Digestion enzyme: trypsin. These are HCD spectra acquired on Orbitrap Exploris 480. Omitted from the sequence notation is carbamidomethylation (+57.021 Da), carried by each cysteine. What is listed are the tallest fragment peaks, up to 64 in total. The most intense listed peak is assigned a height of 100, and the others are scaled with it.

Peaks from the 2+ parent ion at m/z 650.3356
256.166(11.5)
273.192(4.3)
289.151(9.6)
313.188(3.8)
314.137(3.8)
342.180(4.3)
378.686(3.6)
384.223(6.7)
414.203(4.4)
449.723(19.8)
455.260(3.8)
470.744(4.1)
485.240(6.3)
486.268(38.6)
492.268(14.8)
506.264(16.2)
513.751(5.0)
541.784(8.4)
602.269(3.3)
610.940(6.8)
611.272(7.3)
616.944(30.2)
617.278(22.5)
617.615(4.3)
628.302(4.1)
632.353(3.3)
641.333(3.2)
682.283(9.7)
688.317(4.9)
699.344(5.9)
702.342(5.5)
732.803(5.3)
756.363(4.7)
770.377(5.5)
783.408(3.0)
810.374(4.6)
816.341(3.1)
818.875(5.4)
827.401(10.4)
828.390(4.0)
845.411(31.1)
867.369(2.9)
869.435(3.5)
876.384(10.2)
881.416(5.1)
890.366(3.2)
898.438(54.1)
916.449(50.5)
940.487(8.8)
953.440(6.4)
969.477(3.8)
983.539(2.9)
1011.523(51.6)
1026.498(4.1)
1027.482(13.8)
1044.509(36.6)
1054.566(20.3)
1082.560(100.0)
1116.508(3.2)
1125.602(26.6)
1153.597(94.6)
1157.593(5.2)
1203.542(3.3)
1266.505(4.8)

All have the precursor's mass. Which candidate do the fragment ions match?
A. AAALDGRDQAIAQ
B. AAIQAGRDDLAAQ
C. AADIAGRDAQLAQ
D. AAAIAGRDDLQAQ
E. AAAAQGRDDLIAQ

B, sequence AAIQAGRDDLAAQ. Matching the b and y ions to the spectrum gives 9 for A, 16 for B, 7 for C, 6 for D and 6 for E.

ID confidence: 99%
Fragment assignments: 289.151 y(3), 845.411 y(8), 916.449 y(9), 1044.509 y(10), 1157.593 y(11), 256.166 b(3), 384.223 b(4), 455.260 b(5), 783.408 b(8), 898.438 b(9), 449.723 b(9)++, 1011.523 b(10), 506.264 b(10)++, 1082.560 b(11), 541.784 b(11)++, 1153.597 b(12), 770.377 y(7)-H2O, 827.401 y(8)-H2O, 828.390 y(8)-NH3, 414.203 y(8)-H2O++, 1026.498 y(10)-H2O, 1027.482 y(10)-NH3, 513.751 y(10)-H2O++, 881.416 b(9)-NH3, 1054.566 a(11), 1125.602 a(12), 641.333 prec-H2O++, 313.188 int. AIQ